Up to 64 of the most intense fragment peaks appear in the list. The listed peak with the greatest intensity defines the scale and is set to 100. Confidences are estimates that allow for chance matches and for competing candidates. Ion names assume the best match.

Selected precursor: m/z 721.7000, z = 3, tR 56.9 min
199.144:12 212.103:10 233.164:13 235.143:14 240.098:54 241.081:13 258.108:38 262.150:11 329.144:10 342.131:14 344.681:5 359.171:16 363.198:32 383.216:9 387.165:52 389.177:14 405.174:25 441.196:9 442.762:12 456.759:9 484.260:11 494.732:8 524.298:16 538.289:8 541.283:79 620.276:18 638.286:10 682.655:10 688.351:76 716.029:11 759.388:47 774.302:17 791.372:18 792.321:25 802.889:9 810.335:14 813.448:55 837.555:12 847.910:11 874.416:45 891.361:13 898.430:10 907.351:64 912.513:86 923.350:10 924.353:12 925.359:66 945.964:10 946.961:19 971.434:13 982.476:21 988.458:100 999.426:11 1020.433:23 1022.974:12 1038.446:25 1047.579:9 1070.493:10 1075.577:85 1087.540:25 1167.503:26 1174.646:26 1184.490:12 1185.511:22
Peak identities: 329.144 -> int. VND, 344.681 -> y6^2, 383.216 -> y3, 484.260 -> y4, 494.732 -> y9^2, 541.283 -> y5, 688.351 -> y6, 716.029 -> parent-17^3, 759.388 -> y7, 874.416 -> y8, 971.434 -> y9-17, 988.458 -> y9, 1070.493 -> y10-17
Call: [+42.0106]-ASLSKLGDVYVNDAFGTAHR 90%
Share of listed intensity explained: 27%; Bonds covered: 7 of 19; Observed mass: 2162.078 Da

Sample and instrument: Species: Homo sapiens. Sample conditions: material: exosomes (extracellular vesicles) from AML blasts; clinical group: acute myeloid leukemia; method: LC-MS/MS, Q Exactive. The proteins were cleaved with trypsin. Fragmentation method: HCD.